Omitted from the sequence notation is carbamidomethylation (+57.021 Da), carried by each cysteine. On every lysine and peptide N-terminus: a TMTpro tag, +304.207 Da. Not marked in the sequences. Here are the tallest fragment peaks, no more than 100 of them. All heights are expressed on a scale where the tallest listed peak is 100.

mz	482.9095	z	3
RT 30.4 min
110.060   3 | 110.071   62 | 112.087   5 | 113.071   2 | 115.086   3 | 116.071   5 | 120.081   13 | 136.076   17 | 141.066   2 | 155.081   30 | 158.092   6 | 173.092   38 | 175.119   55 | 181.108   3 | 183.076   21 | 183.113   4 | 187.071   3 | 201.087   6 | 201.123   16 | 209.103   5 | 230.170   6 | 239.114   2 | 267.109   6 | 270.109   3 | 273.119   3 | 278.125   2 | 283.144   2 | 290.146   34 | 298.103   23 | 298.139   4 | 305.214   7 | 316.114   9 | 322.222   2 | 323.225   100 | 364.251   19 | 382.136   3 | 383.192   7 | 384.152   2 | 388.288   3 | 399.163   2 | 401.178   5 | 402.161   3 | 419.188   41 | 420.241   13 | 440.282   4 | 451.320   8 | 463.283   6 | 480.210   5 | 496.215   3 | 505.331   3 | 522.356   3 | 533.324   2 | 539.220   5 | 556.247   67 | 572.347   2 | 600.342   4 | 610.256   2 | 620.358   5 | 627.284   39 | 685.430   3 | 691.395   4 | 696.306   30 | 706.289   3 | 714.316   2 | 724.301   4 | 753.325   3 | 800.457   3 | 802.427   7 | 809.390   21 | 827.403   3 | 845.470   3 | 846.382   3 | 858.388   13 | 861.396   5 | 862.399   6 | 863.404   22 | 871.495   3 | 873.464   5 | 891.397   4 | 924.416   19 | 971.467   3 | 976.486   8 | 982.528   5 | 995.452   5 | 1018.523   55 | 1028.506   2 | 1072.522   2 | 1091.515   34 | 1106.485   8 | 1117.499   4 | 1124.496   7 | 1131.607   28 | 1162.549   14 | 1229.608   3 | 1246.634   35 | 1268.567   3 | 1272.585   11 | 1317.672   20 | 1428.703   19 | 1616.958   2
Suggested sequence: EADISAHEDR (0.99)
Formula: C53[13C]7H96N16[15N]2O23
Monoisotopic mass: 1445.7071 Da
Mass error: -0.3 ppm
Cleavages seen: 7 of 9
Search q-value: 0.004
Termini: one end was not made by the enzyme
Order not fixed by the main ion series: E1-D3
Peak annotations:
mz,ion
110.071,H immonium
112.087,R-NH3 immonium
158.092,y1-NH3
175.119,y1
273.119,y2-NH3
290.146,y2
305.214,intact tag
382.136,internal-HED
401.178,y3-H2O
402.161,y3-NH3
419.188,y3
539.220,y4-NH3
556.247,y4
610.256,y5-NH3
627.284,y5
696.306,y6-H2O
714.316,y6
802.427,b5-H2O
809.390,y7-H2O
827.403,y7
873.464,b6-H2O
924.416,y8-H2O
995.452,y9-H2O

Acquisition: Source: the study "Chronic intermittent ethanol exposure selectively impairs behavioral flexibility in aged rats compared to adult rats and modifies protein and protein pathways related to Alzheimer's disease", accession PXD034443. The sample under study is from Rattus norvegicus. Peptides were produced with trypsin as the protease. The instrument was Q Exactive HF.